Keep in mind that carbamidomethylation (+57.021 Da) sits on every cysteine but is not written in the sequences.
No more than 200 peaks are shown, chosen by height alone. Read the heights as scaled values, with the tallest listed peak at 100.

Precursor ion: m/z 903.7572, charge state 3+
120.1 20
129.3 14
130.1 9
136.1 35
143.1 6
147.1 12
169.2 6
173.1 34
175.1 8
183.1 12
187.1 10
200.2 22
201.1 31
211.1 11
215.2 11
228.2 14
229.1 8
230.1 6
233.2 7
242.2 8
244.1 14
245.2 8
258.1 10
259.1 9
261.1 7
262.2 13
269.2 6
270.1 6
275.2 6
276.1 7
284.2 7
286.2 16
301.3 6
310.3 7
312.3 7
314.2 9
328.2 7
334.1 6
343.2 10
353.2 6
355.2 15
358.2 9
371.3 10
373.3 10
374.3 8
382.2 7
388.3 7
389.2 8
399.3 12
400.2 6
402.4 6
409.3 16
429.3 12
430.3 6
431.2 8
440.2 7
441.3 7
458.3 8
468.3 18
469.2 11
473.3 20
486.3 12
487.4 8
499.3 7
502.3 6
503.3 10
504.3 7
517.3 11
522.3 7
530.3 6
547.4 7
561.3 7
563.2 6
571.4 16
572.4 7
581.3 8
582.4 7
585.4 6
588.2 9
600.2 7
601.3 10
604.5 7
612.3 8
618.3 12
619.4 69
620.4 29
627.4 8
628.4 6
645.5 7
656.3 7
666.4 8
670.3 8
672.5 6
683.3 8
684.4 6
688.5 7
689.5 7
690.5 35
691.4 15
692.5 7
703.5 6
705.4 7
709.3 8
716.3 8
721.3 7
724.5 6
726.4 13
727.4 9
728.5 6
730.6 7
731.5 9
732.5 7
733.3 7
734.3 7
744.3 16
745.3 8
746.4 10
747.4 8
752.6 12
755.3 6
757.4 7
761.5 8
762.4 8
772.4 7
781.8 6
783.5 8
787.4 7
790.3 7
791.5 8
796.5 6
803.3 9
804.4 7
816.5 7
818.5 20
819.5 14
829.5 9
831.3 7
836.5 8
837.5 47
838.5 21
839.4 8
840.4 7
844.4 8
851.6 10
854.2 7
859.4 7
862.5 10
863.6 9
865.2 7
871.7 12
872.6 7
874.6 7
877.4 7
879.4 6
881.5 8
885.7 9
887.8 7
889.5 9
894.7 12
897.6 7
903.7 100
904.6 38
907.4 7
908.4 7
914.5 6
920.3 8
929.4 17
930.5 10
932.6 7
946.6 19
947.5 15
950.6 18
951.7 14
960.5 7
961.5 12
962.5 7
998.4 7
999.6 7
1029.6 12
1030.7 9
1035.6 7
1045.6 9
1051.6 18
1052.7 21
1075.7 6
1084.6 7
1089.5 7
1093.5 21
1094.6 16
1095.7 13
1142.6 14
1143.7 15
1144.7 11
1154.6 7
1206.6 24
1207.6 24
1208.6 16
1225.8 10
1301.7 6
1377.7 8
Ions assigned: 120.1 Imm-F, 136.1 Imm-Y, 147.1 y(1), 200.2 a(2), 228.2 b(2), 244.1 y(2)-H2O or b(5)²⁺, 262.2 y(2), 343.2 b(3), 409.3 y(3), 522.3 y(4), 588.2 b(6), 619.4 y(5), 620.4 y(5) 13C, 672.5 y(6)-H2O, 690.5 y(6), 691.4 y(6) 13C, 726.4 b(8)-H2O, 744.3 b(8), 745.3 b(8) 13C, 837.5 y(7), 838.5 y(7) 13C, 932.6 y(8)-H2O, 950.6 y(8), 960.5 b(10)-H2O, 961.5 b(10)-NH3, 962.5 b(10)-NH3 13C, 1035.6 b(11), 1051.6 y(9), 1052.7 y(19)-H2O²⁺, 1301.7 y(11)
Best hit: NLDSGTGVYAGDEESYTLFAPLFDK
Estimated probability: 0.99
Mods: none; Formula: C122H177N27O43; Error: +0.2 ppm; Share of listed intensity explained: 24%; Bonds covered: 15 of 24; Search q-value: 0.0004; Neutral mass: 2708.250 Da; Order not fixed by the main ion series: N1-L2, S4-T6, G7-V8, Y9-G11, D12-E14, S15-Y16

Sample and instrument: The sample material stems from Exaiptasia diaphana. Enzymatic digestion was performed using trypsin. Run on Orbitrap Fusion Lumos, fragmented with HCD. Fragment masses are of low resolution, good to about 0.5 m/z.